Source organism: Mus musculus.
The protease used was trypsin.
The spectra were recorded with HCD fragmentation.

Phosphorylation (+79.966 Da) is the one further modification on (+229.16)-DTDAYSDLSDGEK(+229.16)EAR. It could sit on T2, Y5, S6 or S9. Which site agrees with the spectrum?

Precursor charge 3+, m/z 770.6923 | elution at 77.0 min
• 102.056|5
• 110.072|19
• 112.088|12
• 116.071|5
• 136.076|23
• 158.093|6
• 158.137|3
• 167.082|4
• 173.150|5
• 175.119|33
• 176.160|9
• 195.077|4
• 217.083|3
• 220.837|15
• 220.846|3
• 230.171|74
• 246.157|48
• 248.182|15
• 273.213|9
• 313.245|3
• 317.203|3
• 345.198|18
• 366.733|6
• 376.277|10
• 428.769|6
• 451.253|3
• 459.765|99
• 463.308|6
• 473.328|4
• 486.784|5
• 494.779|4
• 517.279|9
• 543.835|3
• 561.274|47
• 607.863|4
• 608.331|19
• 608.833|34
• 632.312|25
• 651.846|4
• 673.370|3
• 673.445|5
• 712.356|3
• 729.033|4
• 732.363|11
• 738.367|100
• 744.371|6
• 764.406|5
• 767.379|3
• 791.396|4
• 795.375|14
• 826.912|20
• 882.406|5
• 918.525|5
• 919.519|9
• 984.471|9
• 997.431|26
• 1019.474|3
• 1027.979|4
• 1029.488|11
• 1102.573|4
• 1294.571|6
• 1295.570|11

Result: site S9, (+229.16)-DTDAYSDLS(+79.97)DGEK(+229.16)EAR. b6 at 882.406 and b7 at 997.431 can be matched with the modification on S9, but not with it on S6. For b5 at 795.375, b6 at 882.406 and b7 at 997.431, S9 gives a match and placement on Y5 gives none. Compatible with b3 at 561.274, b4 at 632.312 and b7 at 997.431: S9. Not compatible: T2.

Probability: 0.99
Assignments: y1 = 175.119 | y2 = 246.157 | y4++ = 366.733 | y6 = 918.525 | y6++ = 459.765 | y7++ = 517.279 | b1 = 345.198 | b3 = 561.274 | b4 = 632.312 | b5 = 795.375 | b6 = 882.406 | b7 = 997.431 | y1-NH3 = 158.093 | y6-NH3++ = 451.253 | y8-H3PO4 = 1102.573 | y9-H3PO4++ = 608.331 | b10-H3PO4 = 1294.571 | a1 = 317.203 | a5 = 767.379 | int TD = 217.083 | int GEK(+229.16)E = 673.370 | imm(E) = 102.056 | imm(R-NH3) = 112.088 | imm(Y) = 136.076 | whole tag = 230.171